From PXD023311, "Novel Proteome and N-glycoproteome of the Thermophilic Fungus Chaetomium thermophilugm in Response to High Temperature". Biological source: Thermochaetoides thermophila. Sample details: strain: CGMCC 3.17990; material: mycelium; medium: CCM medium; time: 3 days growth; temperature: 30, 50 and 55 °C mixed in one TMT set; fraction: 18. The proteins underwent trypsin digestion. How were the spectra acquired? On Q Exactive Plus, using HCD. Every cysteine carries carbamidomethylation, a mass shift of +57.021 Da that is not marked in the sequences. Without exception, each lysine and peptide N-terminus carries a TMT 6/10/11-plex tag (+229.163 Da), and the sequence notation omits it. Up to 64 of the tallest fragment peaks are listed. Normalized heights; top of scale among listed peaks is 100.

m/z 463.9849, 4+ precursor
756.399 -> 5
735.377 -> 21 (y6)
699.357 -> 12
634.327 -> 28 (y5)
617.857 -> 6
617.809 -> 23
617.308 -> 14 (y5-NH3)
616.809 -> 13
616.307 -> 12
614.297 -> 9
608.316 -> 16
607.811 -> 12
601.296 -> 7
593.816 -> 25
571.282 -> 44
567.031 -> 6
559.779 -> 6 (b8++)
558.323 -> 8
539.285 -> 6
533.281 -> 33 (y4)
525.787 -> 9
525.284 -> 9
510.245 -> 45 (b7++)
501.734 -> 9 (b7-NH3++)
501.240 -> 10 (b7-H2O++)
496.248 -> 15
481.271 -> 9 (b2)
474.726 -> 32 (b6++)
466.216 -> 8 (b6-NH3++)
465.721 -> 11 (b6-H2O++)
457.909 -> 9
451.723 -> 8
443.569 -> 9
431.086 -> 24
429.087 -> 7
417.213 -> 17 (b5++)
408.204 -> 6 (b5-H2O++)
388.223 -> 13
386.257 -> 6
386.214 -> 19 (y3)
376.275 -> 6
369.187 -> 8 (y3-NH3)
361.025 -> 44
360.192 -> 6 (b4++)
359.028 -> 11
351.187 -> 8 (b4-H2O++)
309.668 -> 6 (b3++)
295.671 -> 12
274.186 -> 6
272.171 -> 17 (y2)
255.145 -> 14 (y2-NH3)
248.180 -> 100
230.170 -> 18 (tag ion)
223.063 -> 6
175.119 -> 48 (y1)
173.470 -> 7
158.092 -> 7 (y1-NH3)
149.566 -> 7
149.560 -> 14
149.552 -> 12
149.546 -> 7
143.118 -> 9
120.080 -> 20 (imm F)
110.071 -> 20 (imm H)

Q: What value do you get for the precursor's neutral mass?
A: With 1.00728 as the proton mass, (m/z − 1.00728) × 4 = 1851.910 Da.

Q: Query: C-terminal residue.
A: Arginine, symbol R.

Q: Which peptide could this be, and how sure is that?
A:
- HNHTNN(+0.98)AVTTFNPR (85%)
- HNHTN(+0.98)NAVTTFNPR (15%)

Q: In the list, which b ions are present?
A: b2, b3, b4, b5, b6, b7 and b8.